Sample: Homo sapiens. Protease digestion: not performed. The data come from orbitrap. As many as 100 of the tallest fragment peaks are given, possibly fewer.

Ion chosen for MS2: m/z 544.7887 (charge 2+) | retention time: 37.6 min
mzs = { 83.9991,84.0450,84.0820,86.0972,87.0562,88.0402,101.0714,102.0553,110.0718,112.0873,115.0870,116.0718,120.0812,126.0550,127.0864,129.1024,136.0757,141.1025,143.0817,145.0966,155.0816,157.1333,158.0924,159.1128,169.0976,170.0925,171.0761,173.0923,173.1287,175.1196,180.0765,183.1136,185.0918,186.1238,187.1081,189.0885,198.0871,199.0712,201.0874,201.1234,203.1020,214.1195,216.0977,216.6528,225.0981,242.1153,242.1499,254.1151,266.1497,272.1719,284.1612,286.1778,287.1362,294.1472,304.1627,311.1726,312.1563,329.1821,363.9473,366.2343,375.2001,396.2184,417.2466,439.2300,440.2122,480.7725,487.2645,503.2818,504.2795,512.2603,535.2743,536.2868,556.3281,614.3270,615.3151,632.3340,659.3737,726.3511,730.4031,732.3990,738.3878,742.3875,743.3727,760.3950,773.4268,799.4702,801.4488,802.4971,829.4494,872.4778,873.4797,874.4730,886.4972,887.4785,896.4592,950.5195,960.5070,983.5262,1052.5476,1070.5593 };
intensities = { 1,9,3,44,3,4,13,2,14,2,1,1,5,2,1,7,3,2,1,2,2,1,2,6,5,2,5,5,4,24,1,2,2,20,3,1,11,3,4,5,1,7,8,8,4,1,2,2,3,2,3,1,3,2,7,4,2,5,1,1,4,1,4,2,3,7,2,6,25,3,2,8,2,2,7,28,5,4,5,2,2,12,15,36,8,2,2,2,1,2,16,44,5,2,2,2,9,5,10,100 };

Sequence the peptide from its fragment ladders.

The precursor has m/z 544.7887 and charge 2+, which gives a neutral mass of 1087.563 Da.

y series read C-terminus first; origin at water plus a proton (19.018):
y1 175.1196: +156.1018 = R
y2 304.1627: +129.0431 = E
y3 417.2466: +113.0839 = L/I
y4 504.2795: +87.0329 = S
y5 632.3340: +128.0545 = Q
y6 760.3950: +128.0610 = Q
y7 873.4797: +113.0847 = L/I
y8 960.5070: +87.0273 = S
The whole peptide (MH+) lies 128.06 above the last y ion, matching Q

b ladder, read from the N-terminal end, beginning with a proton (1.007):
b2 216.0977: +215.0904 = perhaps N + T, or Q + S (order unknown)
b3 329.1821: +113.0844 = L/I

The match is QSIQQSIER (calculated mass 1087.562 Da). These steps cannot tell L from I.

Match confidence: high
Explained peaks: [(175.1196, "y_1"), (304.1627, "y_2"), (417.2466, "y_3"), (504.2795, "y_4"), (632.3340, "y_5"), (760.3950, "y_6"), (873.4797, "y_7"), (960.5070, "y_8"), (216.0977, "b_2"), (329.1821, "b_3"), (158.0924, "y_1-NH3"), (287.1362, "y_2-NH3"), (614.3270, "y_5-H2O"), (615.3151, "y_5-NH3"), (742.3875, "y_6-H2O"), (743.3727, "y_6-NH3"), (198.0871, "b_2-H2O"), (199.0712, "b_2-NH3"), (311.1726, "b_3-H2O"), (312.1563, "b_3-NH3"), (439.2300, "b_4-H2O"), (440.2122, "b_4-NH3"), (896.4592, "b_8-H2O"), (101.0714, "a_1"), (173.1287, "int. SI-CO"), (183.1136, "int. SI-H2O"), (201.1234, "int. SI"), (242.1499, "int. IQ"), (84.0450, "Imm-E-H2O"), (86.0972, "Imm-L/I"), (102.0553, "Imm-E"), (112.0873, "Imm-R-NH3")]